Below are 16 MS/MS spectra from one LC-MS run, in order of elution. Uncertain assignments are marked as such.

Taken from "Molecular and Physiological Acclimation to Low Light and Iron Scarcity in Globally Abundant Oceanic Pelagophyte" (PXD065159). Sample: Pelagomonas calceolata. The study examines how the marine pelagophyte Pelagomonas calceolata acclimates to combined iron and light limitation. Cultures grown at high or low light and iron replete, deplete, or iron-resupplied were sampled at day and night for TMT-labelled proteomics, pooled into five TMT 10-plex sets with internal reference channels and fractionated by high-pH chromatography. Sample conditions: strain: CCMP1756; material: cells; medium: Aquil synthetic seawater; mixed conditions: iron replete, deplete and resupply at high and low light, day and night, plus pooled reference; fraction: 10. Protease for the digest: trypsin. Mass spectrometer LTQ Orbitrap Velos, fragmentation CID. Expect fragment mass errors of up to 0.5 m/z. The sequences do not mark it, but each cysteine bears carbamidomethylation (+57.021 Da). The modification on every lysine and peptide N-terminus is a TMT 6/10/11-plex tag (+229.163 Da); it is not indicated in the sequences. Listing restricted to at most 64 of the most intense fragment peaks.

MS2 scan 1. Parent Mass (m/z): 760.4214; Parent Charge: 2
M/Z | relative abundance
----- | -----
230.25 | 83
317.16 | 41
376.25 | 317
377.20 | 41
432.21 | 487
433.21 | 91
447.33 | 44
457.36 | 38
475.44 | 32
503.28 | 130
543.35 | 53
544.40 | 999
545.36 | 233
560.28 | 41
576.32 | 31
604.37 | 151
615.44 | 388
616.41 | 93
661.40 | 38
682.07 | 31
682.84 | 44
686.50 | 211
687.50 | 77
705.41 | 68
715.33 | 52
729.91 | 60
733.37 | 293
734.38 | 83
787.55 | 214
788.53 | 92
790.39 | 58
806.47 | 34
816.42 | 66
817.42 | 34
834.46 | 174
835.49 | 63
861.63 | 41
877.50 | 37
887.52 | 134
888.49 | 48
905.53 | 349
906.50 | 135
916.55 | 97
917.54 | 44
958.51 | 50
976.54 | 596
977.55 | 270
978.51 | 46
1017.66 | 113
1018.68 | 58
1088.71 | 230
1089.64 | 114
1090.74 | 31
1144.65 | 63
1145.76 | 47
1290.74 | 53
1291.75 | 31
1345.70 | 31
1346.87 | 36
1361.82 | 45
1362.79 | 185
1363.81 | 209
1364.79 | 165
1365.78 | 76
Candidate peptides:
- SDATETAAPAK, probability 99%
Monoisotopic mass: 1518.8295 Da
Taxon: Pelagomonas calceolata
Cleavage: one end was not made by the enzyme
Residues the ladder does not order: none
Fragment ions: 544.40 (y3); 976.54 (b8); 432.21 (b2); 615.44 (y4); 905.53 (b7); 376.25 (y1); 733.37 (b5); 977.55 (b8 iso1); 545.36 (y3 iso1); 1088.71 (y9); 787.55 (y6); 686.50 (y5); 834.46 (b6); 604.37 (b4); 906.50 (b7 iso1); 887.52 (b7-18); 503.28 (b3); 1089.64 (y9 iso1); 1017.66 (y8); 916.55 (y7); 616.41 (y4 iso1); 788.53 (y6 iso1); 433.21 (b2 iso1); 734.38 (b5 iso1); 687.50 (y5 iso1); 705.41 (a5); 816.42 (b6-18); 1144.65 (b10); 835.49 (b6 iso1); 1018.68 (y8 iso1); 715.33 (b5-18); 958.51 (b8-18); 1145.76 (b10 iso1); 917.54 (y7 iso1); 447.33 (y2); 377.20 (y1 iso1); 317.16 (b1); 877.50 (a7); 817.42 (b6-18 iso1); 806.47 (a6); 475.44 (a3); 576.32 (a4)

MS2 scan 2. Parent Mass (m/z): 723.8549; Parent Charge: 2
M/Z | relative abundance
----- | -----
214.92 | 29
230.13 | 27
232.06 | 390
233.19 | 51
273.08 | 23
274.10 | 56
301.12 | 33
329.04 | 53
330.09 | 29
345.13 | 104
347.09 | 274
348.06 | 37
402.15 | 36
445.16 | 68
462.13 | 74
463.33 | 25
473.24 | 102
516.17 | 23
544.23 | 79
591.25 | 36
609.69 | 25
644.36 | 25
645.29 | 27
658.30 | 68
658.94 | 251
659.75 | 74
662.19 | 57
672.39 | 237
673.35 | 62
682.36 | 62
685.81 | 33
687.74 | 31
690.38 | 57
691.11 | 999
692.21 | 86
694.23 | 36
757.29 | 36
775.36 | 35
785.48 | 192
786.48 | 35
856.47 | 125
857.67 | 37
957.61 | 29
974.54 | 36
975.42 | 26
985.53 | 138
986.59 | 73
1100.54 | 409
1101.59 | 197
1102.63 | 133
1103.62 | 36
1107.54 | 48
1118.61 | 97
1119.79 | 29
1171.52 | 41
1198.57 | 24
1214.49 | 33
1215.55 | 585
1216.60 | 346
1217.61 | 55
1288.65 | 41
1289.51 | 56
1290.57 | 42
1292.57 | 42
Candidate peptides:
- DGAAQIAEDN[Deamidated]GR, probability 99%
Monoisotopic mass: 1445.6949 Da
Residues the ladder does not order: G11-R12
Fragment ions: 1215.55 (b10); 1100.54 (b9); 232.06 (y2); 1216.60 (b10 iso1); 347.09 (y3); 672.39 (b5); 1101.59 (b9 iso1); 785.48 (b6); 985.53 (b8); 856.47 (b7); 345.13 (b1); 473.24 (b3); 544.23 (b4); 462.13 (y4); 986.59 (b8 iso1); 673.35 (b5 iso1); 662.19 (y6); 974.54 (y9); 402.15 (b2); 591.25 (y5); 757.29 (y7-18); 775.36 (y7); 786.48 (b6 iso1); 645.29 (y6-17); 975.42 (y9 iso1); 644.36 (a5); 1198.57 (b10-17)

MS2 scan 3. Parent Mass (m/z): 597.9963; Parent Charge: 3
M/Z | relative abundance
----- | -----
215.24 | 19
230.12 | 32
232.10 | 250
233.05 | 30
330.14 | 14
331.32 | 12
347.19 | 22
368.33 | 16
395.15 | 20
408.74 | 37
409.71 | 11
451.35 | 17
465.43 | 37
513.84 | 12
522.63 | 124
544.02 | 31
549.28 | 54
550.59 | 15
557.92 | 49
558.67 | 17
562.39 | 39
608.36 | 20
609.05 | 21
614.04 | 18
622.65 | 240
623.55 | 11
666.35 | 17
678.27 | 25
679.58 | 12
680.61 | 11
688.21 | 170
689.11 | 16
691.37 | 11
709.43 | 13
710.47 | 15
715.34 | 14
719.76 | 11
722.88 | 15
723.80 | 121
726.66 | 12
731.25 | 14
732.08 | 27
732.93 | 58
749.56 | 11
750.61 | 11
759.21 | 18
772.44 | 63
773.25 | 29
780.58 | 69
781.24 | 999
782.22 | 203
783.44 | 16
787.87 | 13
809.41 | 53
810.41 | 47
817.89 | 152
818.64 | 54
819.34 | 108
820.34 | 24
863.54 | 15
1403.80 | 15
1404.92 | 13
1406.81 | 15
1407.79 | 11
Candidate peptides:
- TQKLNAEMAN[Deamidated]GR, probability 99%
Monoisotopic mass: 1790.9715 Da
Residues the ladder does not order: T1-Q2
Fragment ions: 781.24 (b10^2); 232.10 (y2); 622.65 (b7^2); 688.21 (b8^2); 522.63 (b5^2); 723.80 (b9^2); 549.28 (y5); 809.41 (b11^2); 557.92 (b6^2); 408.74 (b3^2); 465.43 (b4^2); 230.12 (b2^2); 678.27 (y6); 347.19 (y3)

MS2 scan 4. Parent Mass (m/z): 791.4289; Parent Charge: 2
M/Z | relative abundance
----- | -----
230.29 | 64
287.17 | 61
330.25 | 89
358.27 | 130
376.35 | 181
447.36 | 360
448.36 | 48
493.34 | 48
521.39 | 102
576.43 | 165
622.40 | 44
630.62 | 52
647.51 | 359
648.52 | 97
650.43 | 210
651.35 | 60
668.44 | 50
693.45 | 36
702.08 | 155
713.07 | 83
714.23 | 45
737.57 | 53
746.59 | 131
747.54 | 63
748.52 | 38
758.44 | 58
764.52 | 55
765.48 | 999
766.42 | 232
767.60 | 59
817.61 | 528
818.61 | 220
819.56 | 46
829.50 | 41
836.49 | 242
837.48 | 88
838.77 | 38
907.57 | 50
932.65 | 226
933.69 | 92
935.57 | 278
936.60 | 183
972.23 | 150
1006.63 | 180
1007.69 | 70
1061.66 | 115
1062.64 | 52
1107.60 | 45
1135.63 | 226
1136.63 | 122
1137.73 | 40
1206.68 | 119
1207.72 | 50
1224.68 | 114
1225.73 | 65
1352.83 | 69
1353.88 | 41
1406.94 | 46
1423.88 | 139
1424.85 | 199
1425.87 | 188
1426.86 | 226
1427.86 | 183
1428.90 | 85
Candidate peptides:
- GAYEDAVAEAK, probability 99%
Monoisotopic mass: 1580.8452 Da
Taxon: Pelagomonas calceolata
Cleavage: one end was not made by the enzyme
Residues the ladder does not order: none
Fragment ions: 765.48 (b5); 817.61 (y6); 447.36 (y2); 647.51 (y4); 935.57 (b7); 836.49 (b6); 766.42 (b5 iso1); 932.65 (y7); 1135.63 (b9); 818.61 (y6 iso1); 650.43 (b4); 936.60 (b7 iso1); 376.35 (y1); 1006.63 (b8); 576.43 (y3); 746.59 (y5); 358.27 (b2); 1136.63 (b9 iso1); 1206.68 (b10); 1061.66 (y8); 1224.68 (y9); 521.39 (b3); 648.52 (y4 iso1); 933.69 (y7 iso1); 330.25 (a2); 837.48 (b6 iso1); 1007.69 (b8 iso1); 1225.73 (y9 iso1); 287.17 (b1); 651.35 (b4 iso1); 1062.64 (y8 iso1); 907.57 (a7); 448.36 (y2 iso1); 493.34 (a3); 1107.60 (a9); 622.40 (a4)

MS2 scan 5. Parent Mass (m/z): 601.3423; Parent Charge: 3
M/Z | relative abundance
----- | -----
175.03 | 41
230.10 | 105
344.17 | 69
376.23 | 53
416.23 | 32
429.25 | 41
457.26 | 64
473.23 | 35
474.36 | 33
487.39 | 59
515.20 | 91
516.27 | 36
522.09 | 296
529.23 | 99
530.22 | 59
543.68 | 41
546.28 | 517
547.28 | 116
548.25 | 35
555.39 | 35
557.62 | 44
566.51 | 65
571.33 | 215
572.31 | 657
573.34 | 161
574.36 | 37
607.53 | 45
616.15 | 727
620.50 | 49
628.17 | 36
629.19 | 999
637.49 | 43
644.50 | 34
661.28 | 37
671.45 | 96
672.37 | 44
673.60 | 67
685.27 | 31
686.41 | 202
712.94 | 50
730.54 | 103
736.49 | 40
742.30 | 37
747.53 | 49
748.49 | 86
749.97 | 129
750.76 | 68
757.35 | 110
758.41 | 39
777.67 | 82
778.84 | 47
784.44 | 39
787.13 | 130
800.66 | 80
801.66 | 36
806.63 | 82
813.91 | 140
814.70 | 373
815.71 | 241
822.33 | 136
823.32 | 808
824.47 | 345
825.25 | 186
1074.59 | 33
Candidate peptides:
- NLDVLKDNQER, probability 90%
Monoisotopic mass: 1801.0100 Da
Residues the ladder does not order: N8-Q9
Fragment ions: 629.19 (b7^2); 616.15 (y8^2); 572.31 (b3); 546.28 (y4); 814.70 (b10^2); 571.33 (b6^2); 573.34 (b3 iso1); 749.97 (b9^2); 547.28 (y4 iso1); 529.23 (y4-17); 671.45 (b4); 344.17 (b1); 673.60 (y9^2); 566.51 (y7^2); 457.26 (b2); 672.37 (b4 iso1); 429.25 (a2); 175.03 (y1); 784.44 (b5); 661.28 (y5); 555.39 (b3-17)

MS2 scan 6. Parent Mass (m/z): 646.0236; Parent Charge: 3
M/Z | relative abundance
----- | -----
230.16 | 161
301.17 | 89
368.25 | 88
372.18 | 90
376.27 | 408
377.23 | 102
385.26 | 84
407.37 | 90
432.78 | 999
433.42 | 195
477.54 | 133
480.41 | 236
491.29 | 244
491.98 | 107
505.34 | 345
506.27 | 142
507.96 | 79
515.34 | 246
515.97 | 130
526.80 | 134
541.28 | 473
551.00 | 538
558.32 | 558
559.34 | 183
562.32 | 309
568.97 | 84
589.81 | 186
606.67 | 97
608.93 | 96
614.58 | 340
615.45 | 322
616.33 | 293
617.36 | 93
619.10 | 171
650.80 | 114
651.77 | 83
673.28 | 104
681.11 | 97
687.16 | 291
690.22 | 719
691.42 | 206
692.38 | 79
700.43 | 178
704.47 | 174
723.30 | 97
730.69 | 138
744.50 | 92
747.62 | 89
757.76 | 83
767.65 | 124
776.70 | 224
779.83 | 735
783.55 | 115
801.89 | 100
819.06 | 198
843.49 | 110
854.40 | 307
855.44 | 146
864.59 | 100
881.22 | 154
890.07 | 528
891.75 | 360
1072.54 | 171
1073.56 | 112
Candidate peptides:
- LGEAGSVDAAEAQEK at M+3, probability 70%
Fragment ions: 779.83 (b14^2); 551.00 (b10^2); 376.27 (y1); 505.34 (y2); 515.34 (b9^2); 704.47 (y4); 506.27 (y2 iso1); 767.65 (y13^2); 650.80 (b12^2); 843.49 (b7); 377.23 (y1 iso1); 744.50 (b6)

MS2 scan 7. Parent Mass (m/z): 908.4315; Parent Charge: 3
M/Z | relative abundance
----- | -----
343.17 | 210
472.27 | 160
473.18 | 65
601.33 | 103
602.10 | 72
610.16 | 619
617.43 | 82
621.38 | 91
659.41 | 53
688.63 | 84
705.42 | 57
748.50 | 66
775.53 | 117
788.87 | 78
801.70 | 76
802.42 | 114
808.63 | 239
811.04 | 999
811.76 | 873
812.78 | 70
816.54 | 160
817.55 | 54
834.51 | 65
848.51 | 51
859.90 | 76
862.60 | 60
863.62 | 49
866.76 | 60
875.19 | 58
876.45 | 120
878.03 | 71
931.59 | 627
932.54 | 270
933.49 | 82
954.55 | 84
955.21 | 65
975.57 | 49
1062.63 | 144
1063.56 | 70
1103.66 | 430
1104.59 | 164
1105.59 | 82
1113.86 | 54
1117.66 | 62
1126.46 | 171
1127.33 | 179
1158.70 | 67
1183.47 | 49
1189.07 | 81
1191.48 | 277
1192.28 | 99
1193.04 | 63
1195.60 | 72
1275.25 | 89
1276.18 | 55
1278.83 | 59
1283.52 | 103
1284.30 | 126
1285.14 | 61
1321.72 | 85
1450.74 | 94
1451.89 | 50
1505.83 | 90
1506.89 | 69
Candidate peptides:
- TQGTAQN[Deamidated]GDWTDRSLNFEEPAR, probability 90%
Monoisotopic mass: 2722.2786 Da
Taxon: Pelagomonas calceolata
Residues the ladder does not order: T1-T4, N7-D9, W10-D12, P20-A21
Fragment ions: 811.04 (y13^2); 931.59 (b7 or b15^2); 610.16 (y10^2); 1103.66 (b9); 1191.48 (b19^2); 343.17 (y3); 1126.46 (b18^2); 816.54 (b6); 472.27 (y4); 1062.63 (y9); 601.33 (y5); 1505.83 (b12); 1275.25 (b21^2); 688.63 (b5); 954.55 (y16^2); 617.43 (b4); 1063.56 (y9 iso1); 1506.89 (b12 iso1); 748.50 (y6); 473.18 (y4 iso1); 1117.66 (b18-18^2); 862.60 (y7); 875.19 (b14^2); 817.55 (b6 iso1); 975.57 (y8)

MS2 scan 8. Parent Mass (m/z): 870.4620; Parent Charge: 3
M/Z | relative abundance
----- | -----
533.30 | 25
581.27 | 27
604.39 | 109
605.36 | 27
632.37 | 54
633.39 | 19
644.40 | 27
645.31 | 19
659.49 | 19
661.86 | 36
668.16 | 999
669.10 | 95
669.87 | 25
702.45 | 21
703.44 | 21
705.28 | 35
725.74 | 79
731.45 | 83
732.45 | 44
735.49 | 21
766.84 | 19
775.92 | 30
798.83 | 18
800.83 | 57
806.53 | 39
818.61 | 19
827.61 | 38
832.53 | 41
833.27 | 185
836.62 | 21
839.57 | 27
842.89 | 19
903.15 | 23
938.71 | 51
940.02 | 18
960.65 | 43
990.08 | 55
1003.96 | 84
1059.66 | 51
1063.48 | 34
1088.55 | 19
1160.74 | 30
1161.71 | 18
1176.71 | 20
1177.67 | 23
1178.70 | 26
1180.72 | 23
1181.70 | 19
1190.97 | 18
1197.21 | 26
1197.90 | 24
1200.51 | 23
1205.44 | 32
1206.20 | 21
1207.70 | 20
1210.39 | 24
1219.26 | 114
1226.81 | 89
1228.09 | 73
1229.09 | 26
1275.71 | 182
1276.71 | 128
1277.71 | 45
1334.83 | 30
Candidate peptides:
- ESSVVTQVTN[Deamidated]GKNAMPAFGGR, probability 95%
Monoisotopic mass: 2608.3685 Da
Residues the ladder does not order: E1-S3, G11-N13, P16-R21
Fragment ions: 668.16 (y11^2); 1275.71 (b10); 1276.71 (b10 iso1); 604.39 (y6); 1003.96 (b15^2); 731.45 (b5); 632.37 (b4); 1059.66 (b8); 732.45 (b5 iso1); 960.65 (b7); 832.53 (b6); 806.53 (y8); 1334.83 (y11); 1160.74 (b9); 775.92 (y13^2); 605.36 (y6 iso1); 533.30 (b3); 735.49 (y7); 633.39 (b4 iso1); 1161.71 (b9 iso1)

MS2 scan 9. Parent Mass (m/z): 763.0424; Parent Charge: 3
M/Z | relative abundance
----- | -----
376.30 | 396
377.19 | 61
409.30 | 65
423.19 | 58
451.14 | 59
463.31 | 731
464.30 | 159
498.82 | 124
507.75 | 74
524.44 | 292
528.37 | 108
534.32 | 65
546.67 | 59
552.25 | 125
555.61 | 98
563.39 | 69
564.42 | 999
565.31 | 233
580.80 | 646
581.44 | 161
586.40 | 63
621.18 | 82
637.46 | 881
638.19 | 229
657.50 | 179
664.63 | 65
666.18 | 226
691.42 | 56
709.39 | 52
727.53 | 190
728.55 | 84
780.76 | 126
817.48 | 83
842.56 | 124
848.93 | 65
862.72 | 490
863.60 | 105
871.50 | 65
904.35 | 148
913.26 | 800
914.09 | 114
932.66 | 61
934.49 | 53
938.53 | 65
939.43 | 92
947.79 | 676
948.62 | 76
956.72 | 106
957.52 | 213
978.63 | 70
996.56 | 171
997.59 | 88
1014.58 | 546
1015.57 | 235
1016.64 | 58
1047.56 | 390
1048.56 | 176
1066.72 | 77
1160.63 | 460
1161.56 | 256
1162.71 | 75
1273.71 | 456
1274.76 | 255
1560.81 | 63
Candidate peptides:
- GDWQPLSIFGDGGGPRDGNI, probability 50%
Fragment ions: 580.80 (y12^2); 1014.58 (y11); 1273.71 (b9); 1015.57 (y11 iso1); 638.19 (y13^2); 666.18 (b10^2); 957.52 (y10); 996.56 (b7-17 or y11-18); 780.76 (b13^2); 842.56 (y9); 498.82 (y11-18^2); 507.75 (y11^2); 934.49 (y18-18^2)

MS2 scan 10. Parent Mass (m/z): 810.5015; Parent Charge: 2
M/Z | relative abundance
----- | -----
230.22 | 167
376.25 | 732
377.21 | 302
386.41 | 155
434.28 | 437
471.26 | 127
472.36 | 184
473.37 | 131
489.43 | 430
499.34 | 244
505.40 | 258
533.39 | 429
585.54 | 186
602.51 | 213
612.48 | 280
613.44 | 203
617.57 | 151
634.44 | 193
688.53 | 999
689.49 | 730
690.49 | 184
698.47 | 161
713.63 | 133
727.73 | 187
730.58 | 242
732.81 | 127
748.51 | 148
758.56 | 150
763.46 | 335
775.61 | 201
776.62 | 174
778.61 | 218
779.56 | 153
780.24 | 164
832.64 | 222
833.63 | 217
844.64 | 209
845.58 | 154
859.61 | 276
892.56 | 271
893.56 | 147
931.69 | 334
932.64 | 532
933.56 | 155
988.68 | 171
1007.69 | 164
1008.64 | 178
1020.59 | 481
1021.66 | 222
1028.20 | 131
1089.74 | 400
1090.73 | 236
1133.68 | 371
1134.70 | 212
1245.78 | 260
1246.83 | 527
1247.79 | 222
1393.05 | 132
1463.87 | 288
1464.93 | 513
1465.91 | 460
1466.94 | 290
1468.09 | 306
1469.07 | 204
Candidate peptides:
- GVILYGVPGTGK at M+1, probability 99%
Monoisotopic mass: 1617.9860 Da
Taxon: Pelagomonas calceolata
Residues the ladder does not order: G1-V2, P8-G11
Fragment ions: 688.53 (y5); 376.25 (y1); 931.69 (b7); 612.48 (b4); 499.34 (b3); 832.64 (b6); 844.64 (y7); 775.61 (b5); 1007.69 (y8); 386.41 (b2); 617.57 (y10^2); 471.26 (a3)

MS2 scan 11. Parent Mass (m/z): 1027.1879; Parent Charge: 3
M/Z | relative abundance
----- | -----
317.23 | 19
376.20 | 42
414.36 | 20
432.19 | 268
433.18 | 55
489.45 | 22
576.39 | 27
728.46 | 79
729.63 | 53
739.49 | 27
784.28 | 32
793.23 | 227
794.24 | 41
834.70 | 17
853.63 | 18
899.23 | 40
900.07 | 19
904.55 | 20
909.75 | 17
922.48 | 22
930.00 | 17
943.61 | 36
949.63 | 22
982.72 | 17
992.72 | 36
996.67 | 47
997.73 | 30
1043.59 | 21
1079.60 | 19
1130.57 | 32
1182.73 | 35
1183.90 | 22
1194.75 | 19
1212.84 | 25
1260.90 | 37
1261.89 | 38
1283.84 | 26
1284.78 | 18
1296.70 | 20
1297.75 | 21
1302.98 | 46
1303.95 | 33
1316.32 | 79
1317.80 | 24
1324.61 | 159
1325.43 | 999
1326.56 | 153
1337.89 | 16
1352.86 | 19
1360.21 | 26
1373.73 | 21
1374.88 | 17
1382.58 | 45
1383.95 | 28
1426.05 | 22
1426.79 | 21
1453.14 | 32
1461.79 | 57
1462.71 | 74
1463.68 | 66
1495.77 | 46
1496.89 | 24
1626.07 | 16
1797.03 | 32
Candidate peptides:
- SN[Deamidated]GAGGFTLFTPDESRSESGLYSLK, probability 95%
Monoisotopic mass: 3078.5552 Da
Residues the ladder does not order: G3-A4, G5-T8, L9-F10, P12-D13, S15-R16, S17-E18, S19-L21, S23-L24
Fragment ions: 432.19 (b2); 793.23 (y12^2); 1324.61 (y23^2); 728.46 (y11^2); 433.18 (b2 iso1); 996.67 (y7); 1495.77 (b13); 376.20 (y1); 899.23 (y14^2); 1260.90 (y21^2); 1182.73 (b10); 1797.03 (y14); 997.73 (y7 iso1); 739.49 (y4); 576.39 (y3); 1283.84 (b11); 1212.84 (y9); 1496.89 (b13 iso1); 1183.90 (b10 iso1); 949.63 (y15^2); 922.48 (b8); 904.55 (b8-18); 317.23 (b1); 1284.78 (b11 iso1)

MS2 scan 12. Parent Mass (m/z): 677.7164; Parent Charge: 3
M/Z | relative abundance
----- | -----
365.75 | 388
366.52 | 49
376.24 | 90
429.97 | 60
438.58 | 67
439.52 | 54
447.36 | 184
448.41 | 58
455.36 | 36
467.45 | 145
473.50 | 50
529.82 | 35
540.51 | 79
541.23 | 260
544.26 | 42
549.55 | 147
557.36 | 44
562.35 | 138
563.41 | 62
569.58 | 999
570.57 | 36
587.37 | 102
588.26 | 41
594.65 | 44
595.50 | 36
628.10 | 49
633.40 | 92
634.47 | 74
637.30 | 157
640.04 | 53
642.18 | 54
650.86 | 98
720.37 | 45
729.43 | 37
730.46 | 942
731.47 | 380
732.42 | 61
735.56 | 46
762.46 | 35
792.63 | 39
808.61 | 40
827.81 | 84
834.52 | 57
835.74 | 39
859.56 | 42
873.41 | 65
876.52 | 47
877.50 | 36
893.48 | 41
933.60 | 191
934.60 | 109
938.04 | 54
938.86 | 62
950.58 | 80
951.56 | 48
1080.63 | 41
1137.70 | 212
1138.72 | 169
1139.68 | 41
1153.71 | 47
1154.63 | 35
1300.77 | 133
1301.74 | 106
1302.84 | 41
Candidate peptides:
- TLLYGGVFGYPADAK at M+1, probability 99%
Monoisotopic mass: 2029.1290 Da
Taxon: Pelagomonas calceolata
Residues the ladder does not order: T1-L3, Y4-G6
Fragment ions: 569.58 (b9^2); 730.46 (y5); 365.75 (y5^2); 731.47 (y5 iso1); 1137.70 (b9); 933.60 (b7); 447.36 (y2); 1138.72 (b9 iso1); 549.55 (y8^2); 467.45 (b7^2); 562.35 (y3); 1300.77 (b10); 934.60 (b7 iso1); 1301.74 (b10 iso1); 650.86 (b10^2); 633.40 (y4); 376.24 (y1); 827.81 (b14^2); 950.58 (y7); 563.41 (y3 iso1); 448.41 (y2 iso1); 834.52 (b6); 951.56 (y7 iso1); 876.52 (y6-17); 557.36 (b3); 893.48 (y6); 1080.63 (b8); 792.63 (b13^2)

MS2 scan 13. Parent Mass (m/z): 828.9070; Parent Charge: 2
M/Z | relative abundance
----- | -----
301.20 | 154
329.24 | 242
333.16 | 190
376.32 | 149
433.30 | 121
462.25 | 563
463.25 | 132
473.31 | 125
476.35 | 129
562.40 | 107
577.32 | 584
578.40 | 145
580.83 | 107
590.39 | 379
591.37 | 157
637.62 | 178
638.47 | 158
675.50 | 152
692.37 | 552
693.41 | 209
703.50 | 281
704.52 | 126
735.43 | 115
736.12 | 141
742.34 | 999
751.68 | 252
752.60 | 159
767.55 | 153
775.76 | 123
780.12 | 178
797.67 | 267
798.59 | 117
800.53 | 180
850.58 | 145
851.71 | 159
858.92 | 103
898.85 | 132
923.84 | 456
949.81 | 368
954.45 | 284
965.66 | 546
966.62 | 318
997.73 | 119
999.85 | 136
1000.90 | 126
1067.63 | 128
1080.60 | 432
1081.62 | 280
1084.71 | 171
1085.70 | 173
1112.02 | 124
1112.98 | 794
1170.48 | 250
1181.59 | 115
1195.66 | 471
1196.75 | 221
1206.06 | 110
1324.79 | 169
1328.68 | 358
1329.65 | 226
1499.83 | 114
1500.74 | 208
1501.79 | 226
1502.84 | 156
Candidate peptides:
- VFNLFDDDQ[Deamidated]TGR, probability 99%
Monoisotopic mass: 1655.7994 Da
Taxon: Pelagomonas calceolata
Residues the ladder does not order: T10-R12
Fragment ions: 577.32 (y5); 462.25 (y4); 692.37 (y6); 965.66 (b6); 1195.66 (b8); 1080.60 (b7); 590.39 (b3); 1328.68 (y11); 966.62 (b6 iso1); 954.45 (y8); 703.50 (b4); 1081.62 (b7 iso1); 329.24 (b1); 1329.65 (y11 iso1); 1196.75 (b8 iso1); 693.41 (y6 iso1); 333.16 (y3); 1324.79 (b9); 591.37 (b3 iso1); 675.50 (a4); 578.40 (y5 iso1); 850.58 (b5); 463.25 (y4 iso1); 476.35 (b2); 1067.63 (y9); 704.52 (b4 iso1); 1181.59 (y10); 562.40 (a3)

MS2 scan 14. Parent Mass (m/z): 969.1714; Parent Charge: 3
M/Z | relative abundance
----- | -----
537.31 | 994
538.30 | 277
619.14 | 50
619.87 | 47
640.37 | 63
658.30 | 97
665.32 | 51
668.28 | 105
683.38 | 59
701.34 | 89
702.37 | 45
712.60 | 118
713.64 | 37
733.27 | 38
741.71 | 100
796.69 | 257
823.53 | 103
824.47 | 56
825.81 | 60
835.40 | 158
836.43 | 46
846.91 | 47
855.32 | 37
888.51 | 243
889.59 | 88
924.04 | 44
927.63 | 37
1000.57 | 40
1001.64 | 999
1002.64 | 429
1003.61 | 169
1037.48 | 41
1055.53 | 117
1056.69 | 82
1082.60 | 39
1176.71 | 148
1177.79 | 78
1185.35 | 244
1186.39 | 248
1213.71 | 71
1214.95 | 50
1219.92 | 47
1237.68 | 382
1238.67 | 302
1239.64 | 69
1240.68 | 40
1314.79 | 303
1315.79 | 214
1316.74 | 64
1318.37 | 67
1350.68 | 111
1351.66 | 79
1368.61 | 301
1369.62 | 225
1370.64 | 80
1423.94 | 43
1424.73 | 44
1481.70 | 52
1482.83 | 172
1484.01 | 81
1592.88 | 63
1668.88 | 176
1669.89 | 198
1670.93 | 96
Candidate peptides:
- ELPTAFLPDTPAWPTSEGTQPPAPR, probability 90%
Monoisotopic mass: 2904.4861 Da
Residues the ladder does not order: E1-F6, P8-D9, P11-A12, P14-E17, G18-T19, P21-R25
Fragment ions: 1001.64 (b7); 537.31 (y5); 1002.64 (b7 iso1); 1237.68 (y12); 1314.79 (b10); 1238.67 (y12 iso1); 538.30 (y5 iso1); 796.69 (y15^2); 1185.35 (b20^2); 888.51 (b6); 1315.79 (b10 iso1); 1669.89 (b13 iso1); 1668.88 (b13); 1482.83 (b12); 835.40 (b13^2); 712.60 (y13^2); 823.53 (y8); 889.59 (b6 iso1); 1484.01 (b12 iso1); 1213.71 (b9); 824.47 (y8 iso1); 665.32 (y6); 846.91 (y16^2); 1000.57 (y19-18^2)

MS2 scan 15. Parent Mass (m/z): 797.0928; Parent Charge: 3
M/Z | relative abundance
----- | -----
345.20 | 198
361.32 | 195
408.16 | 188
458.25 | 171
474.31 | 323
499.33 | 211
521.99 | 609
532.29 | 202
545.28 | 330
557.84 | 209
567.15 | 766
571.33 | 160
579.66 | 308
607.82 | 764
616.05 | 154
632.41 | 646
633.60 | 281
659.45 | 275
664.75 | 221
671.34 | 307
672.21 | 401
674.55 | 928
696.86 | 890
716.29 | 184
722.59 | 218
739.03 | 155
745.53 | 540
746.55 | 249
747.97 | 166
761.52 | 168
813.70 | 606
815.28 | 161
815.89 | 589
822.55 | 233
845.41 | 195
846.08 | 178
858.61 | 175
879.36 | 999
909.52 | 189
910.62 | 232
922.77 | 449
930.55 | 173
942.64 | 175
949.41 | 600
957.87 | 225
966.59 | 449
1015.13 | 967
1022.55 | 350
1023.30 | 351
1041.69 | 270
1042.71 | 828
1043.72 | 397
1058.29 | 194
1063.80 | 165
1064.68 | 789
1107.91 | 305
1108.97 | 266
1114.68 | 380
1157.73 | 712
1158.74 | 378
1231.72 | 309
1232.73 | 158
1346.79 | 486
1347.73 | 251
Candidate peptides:
- VGLCGVDDSVDPSLLSAIVSR at M+1, probability 99%
Monoisotopic mass: 2387.2569 Da
Taxon: Pelagomonas calceolata
Residues the ladder does not order: V1-L3, G5-D7, D8-V10, V19-S20
Fragment ions: 879.36 (b15^2); 1042.71 (y10); 1157.73 (y11); 632.41 (y6); 521.99 (y10^2); 813.70 (b14-18^2); 745.53 (y7); 1346.79 (b11); 922.77 (b16^2); 1043.72 (y10 iso1); 1158.74 (y11 iso1); 545.28 (y5); 474.31 (y4); 1231.72 (b10); 579.66 (y11^2); 1107.91 (b20^2); 633.60 (y6 iso1); 659.45 (b4); 1347.73 (b11 iso1); 746.55 (y7 iso1); 822.55 (b14^2); 722.59 (b12^2); 499.33 (b3); 361.32 (y3); 858.61 (y8); 930.55 (b7); 1232.73 (b10 iso1)

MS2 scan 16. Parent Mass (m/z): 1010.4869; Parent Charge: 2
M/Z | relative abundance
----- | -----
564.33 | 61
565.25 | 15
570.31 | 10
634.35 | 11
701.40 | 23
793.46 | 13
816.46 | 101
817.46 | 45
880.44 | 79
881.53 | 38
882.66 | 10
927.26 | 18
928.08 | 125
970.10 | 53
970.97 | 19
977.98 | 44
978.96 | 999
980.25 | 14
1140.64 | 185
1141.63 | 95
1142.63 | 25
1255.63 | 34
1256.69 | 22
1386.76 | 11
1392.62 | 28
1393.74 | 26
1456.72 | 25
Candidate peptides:
- GM[Oxidation]SIMN[Deamidated]SFINDIFER, probability 80%
Fragment ions: 1140.64 (y9); 1141.63 (y9 iso1); 880.44 (b6); 564.33 (y4); 881.53 (b6 iso1); 1255.63 (y10); 1456.72 (b11); 1256.69 (y10 iso1); 565.25 (y4 iso1); 793.46 (y6); 634.35 (b4)